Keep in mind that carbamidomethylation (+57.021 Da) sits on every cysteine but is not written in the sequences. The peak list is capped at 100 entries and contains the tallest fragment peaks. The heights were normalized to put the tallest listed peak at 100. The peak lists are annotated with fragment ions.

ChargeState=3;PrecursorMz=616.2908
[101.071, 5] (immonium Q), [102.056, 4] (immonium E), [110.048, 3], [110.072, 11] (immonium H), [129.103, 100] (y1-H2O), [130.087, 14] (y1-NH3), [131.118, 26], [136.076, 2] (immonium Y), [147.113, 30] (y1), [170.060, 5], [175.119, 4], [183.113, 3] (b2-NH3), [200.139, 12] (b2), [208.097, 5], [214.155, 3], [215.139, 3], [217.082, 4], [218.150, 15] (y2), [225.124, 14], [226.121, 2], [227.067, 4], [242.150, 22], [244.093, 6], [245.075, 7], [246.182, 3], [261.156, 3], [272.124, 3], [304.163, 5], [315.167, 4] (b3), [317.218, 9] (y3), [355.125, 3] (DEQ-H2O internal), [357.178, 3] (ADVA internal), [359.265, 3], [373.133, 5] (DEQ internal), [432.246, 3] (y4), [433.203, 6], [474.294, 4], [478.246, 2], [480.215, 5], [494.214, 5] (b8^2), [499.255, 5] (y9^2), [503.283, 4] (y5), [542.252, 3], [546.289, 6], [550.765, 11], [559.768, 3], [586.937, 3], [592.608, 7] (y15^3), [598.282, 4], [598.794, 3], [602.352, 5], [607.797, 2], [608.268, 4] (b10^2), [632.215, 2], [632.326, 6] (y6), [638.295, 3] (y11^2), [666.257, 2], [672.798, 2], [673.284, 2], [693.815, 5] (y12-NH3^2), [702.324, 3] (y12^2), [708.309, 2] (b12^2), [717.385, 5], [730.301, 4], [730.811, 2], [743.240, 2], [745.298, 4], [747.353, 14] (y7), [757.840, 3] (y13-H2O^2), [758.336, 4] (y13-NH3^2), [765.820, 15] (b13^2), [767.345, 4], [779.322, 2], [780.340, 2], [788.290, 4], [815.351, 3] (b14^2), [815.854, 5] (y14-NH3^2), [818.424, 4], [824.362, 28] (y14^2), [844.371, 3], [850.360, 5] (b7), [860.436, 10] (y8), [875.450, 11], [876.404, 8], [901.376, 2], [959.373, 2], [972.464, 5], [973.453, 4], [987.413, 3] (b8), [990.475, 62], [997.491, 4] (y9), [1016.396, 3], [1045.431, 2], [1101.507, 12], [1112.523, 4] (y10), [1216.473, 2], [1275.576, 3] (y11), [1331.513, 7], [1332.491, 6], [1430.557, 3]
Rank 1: AKDEQYDHLDEADVAK
Estimated confidence: probable, 90%
Calculated monoisotopic mass: 1845.8381 Da
Share of listed intensity explained: 51%
Bond coverage: 15 of 15
Source protein: Heat shock 70 kDa protein 4 (HSPA4, A0A1D5PPF8)
Taxon: Gallus gallus
Measured neutral mass: 1845.851 Da
Residues whose order the peaks leave open: none

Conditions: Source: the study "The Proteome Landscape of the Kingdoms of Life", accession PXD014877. Enzyme: trypsin. Acquisition details: instrument Q Exactive, fragmentation HCD.